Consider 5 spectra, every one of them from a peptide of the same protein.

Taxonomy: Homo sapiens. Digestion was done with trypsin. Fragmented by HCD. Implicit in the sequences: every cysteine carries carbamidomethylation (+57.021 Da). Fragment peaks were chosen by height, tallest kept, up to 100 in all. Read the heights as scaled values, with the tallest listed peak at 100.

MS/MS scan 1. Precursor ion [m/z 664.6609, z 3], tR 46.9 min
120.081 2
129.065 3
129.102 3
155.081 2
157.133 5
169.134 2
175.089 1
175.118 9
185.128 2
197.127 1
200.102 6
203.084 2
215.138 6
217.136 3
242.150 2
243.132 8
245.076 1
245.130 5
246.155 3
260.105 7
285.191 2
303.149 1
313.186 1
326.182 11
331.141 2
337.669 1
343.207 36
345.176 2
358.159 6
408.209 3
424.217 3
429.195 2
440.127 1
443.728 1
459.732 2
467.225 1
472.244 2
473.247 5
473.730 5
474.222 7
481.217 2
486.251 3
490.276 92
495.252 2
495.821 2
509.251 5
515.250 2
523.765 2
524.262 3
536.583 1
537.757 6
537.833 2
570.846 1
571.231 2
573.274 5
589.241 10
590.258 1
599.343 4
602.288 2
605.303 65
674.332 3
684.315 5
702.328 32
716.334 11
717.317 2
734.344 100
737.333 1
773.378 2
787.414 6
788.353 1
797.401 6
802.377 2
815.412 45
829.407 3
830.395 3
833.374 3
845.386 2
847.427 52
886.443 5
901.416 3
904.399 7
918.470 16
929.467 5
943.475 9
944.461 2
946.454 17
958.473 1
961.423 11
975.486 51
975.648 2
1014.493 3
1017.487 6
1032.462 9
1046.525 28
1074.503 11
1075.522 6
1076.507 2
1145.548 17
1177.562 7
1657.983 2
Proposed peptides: {"TDKEDILMAGALEDFPAR": "99%"}
Fragment assignments:
120.081: immonium F
129.065: internal AG
157.133: internal AL-28
175.089: internal MA-28
175.118: y1
185.128: internal AL
200.102: internal AGA
203.084: internal MA
215.138: internal LE-28
217.136: internal LM-28
242.150: internal GAL
243.132: internal LE
245.076: internal ED
245.130: internal LM
246.155: y2
260.105: internal MAG
313.186: internal AGAL
326.182: y3-17
331.141: internal MAGA
343.207: y3
345.176: b3
358.159: internal EDI
408.209: b7^2
424.217: y7^2
429.195: internal ALED
459.732: y8^2
473.247: y4-17
473.730: b8^2
474.222: b4
486.251: internal KEDI
490.276: y4
509.251: b9^2
515.250: y10-17^2
523.765: y10^2
537.757: b10^2
571.231: b5-18
573.274: b11^2
589.241: b5
605.303: y5
674.332: a6
684.315: b6-18
702.328: b6
716.334: y6-18
717.317: y6-17
734.344: y6
787.414: a7
797.401: b7-18
815.412: b7
830.395: y7-17
847.427: y7
918.470: y8
946.454: b8
975.486: y9
1017.487: b9
1046.525: y10
1074.503: b10
1145.548: b11
1177.562: y11

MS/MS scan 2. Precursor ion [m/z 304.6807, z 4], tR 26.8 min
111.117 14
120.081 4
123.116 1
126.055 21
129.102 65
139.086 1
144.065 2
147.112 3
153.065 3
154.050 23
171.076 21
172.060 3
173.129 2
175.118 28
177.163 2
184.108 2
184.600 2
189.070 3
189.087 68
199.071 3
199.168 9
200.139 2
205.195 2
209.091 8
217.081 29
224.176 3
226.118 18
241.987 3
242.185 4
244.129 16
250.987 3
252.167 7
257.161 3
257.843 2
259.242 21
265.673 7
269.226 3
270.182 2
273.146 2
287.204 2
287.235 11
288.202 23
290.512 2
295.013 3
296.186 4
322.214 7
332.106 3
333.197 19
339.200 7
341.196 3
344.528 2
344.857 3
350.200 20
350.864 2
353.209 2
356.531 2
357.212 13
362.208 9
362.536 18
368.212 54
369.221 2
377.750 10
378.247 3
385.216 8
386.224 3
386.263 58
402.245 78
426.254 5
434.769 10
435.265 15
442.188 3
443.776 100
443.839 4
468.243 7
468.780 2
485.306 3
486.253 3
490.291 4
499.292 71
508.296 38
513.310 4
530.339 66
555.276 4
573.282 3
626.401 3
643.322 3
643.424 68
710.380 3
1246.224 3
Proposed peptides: {"ISEDKLKNLR": "99%"}
Fragment assignments:
173.129: a2
175.118: y1
189.087: internal SE-28
199.071: internal SE-18
217.081: internal SE
242.185: internal KL
244.129: internal DK
257.161: y4-17^2
257.843: y6^3
265.673: y4^2
288.202: y2
296.186: y7^3
322.214: y5^2
332.106: internal SED
339.200: y8^3
357.212: internal DKL
368.212: y9^3
377.750: y6-17^2
385.216: y3-17
386.263: y6^2
402.245: y3
434.769: y7-18^2
435.265: y7-17^2
443.776: y7^2
485.306: internal DKLK
486.253: internal EDKL
499.292: y8-18^2
508.296: y8^2
513.310: y4-17
530.339: y4
555.276: b5-18
573.282: b5
626.401: y5-17
643.424: y5

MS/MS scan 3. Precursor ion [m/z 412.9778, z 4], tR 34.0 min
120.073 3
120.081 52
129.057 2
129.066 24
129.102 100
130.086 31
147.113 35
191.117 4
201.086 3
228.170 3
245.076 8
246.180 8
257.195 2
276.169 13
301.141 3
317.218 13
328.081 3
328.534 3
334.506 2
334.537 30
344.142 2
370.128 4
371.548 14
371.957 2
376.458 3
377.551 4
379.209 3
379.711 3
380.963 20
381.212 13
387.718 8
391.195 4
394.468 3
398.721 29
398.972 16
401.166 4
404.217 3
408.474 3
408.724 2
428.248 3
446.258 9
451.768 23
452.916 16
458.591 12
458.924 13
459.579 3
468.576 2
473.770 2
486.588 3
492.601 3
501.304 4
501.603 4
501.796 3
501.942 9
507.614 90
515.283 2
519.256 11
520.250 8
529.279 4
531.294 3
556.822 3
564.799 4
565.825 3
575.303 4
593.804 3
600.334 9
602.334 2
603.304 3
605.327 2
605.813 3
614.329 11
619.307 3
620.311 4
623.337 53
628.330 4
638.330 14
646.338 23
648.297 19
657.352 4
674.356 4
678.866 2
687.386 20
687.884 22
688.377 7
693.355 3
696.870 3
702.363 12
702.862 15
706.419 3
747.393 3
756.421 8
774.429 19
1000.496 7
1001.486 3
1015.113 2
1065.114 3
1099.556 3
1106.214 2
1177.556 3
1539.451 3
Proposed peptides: {"GAFKDEVKKAEEAVK": "99%"}
Fragment assignments:
120.081: immonium F
129.066: b2
129.102: y1-18
130.086: y1-17
147.113: y1
201.086: internal AE
228.170: y2-18
245.076: internal DE
246.180: y2
257.195: internal KK
276.169: internal FK
317.218: y3
334.537: y9^3
344.142: internal DEV
377.551: y10^3
379.209: y7-17^2
380.963: y13^4
381.212: y13^4 isotope
387.718: y7^2
391.195: internal FKD
398.721: y14^4
398.972: y14^4 isotope
401.166: internal AEEA
408.474: precursor-18^4
408.724: precursor-17^4
428.248: y4-18
446.258: y4
451.768: y8^2
458.591: y12^3
458.924: y12^3 isotope
468.576: b13^3
501.304: y9^2
501.603: b14^3
507.614: y13^3
519.256: b5
531.294: y14^3
556.822: y10-18^2
565.825: y10^2
575.303: y5
593.804: b11-17^2
614.329: y11-18^2
623.337: y11^2
628.330: y6-18
646.338: y6
648.297: b6
678.866: y12-17^2
687.386: y12^2
687.884: y12^2 isotope
693.355: b13-18^2
702.363: b13^2
702.862: b13^2 isotope
756.421: y7-18
774.429: y7

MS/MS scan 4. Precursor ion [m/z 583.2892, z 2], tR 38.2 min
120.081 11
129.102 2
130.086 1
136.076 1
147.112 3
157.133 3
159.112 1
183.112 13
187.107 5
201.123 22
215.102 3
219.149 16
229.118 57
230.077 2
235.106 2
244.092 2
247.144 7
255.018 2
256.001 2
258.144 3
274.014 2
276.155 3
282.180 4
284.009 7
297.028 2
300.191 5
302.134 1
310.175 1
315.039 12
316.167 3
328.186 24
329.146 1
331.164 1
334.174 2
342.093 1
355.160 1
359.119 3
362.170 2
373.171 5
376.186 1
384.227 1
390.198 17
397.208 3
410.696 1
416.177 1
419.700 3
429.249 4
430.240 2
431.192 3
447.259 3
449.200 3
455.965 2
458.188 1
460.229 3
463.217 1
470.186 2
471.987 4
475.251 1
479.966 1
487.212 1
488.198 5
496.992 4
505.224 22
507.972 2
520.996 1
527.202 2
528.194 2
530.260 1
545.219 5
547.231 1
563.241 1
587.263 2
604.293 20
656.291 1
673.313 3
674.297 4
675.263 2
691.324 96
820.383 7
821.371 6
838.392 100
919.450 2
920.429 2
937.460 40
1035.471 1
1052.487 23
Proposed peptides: {"LDVFSVDNEK": "99%"}
Fragment assignments:
120.081: immonium F
129.102: y1-18
130.086: y1-17
147.112: y1
159.112: internal SV-28
187.107: internal SV
201.123: a2
215.102: internal DV
219.149: internal VF-28
229.118: b2
230.077: internal DN
235.106: internal FS
244.092: internal NE
247.144: internal VF
258.144: y2-18
276.155: y2
300.191: a3
302.134: internal SVD
310.175: b3-18
316.167: internal VFS-18
328.186: b3
329.146: internal VDN
334.174: internal VFS
359.119: internal DNE
362.170: internal DVF
373.171: y3-17
390.198: y3
410.696: y7-18^2
416.177: internal SVDN
419.700: y7^2
447.259: a4
449.200: internal DVFS
458.188: internal VDNE
460.229: y8-18^2
475.251: b4
487.212: y4-18
488.198: y4-17
505.224: y4
587.263: y5-17
604.293: y5
673.313: y6-18
674.297: y6-17
691.324: y6
820.383: y7-18
821.371: y7-17
838.392: y7
919.450: y8-18
920.429: y8-17
937.460: y8
1052.487: y9

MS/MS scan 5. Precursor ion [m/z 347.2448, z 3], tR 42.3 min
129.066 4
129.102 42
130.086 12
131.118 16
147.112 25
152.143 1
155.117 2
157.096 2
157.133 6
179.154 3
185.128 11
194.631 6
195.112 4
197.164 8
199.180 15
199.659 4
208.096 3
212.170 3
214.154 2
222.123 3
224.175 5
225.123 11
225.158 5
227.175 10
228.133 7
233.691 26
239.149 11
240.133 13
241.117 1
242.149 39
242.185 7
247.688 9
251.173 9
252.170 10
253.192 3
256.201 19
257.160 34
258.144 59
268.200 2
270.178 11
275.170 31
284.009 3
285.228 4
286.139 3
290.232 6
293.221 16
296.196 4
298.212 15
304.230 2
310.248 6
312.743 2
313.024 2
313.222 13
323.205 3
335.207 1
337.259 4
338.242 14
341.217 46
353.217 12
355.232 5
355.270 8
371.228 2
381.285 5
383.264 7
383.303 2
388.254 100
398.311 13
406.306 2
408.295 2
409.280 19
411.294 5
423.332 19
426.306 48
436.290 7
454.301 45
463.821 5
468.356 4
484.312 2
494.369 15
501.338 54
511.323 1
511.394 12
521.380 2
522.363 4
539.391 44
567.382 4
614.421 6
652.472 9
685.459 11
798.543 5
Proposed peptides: {"IKLALLLQK": "99%"}
Fragment assignments:
129.102: y1-18
130.086: y1-17
147.112: y1
157.133: internal LA-28
185.128: internal LA
194.631: y3^2
199.180: internal LL-28
214.154: internal LQ-28
224.175: b2-18
225.158: b2-17
227.175: internal LL
242.149: internal LQ
242.185: b2
251.173: y4^2
257.160: y2-18
258.144: y2-17
275.170: y2
298.212: internal LAL
313.222: internal KLA
337.259: b3-18
338.242: b3-17
355.232: internal LLQ
355.270: b3
371.228: y3-17
388.254: y3
398.311: a4
408.295: b4-18
409.280: b4-17
411.294: internal LALL
426.306: b4
463.821: y8^2
484.312: y4-17
501.338: y4
511.394: a5
521.380: b5-18
522.363: b5-17
539.391: b5
614.421: y5
652.472: b6
685.459: y6
798.543: y7

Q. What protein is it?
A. MORC family CW-type zinc finger protein 1 (MORC1, Q86VD1).

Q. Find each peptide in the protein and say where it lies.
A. LDVFSVDNEK (47-56), TDKEDILMAGALEDFPAR (217-234), GAFKDEVKKAEEAVK (283-297), ISEDKLKNLR (912-921), IKLALLLQK (922-930).

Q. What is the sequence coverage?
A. Coverage by residue: 62 of 984 (6%).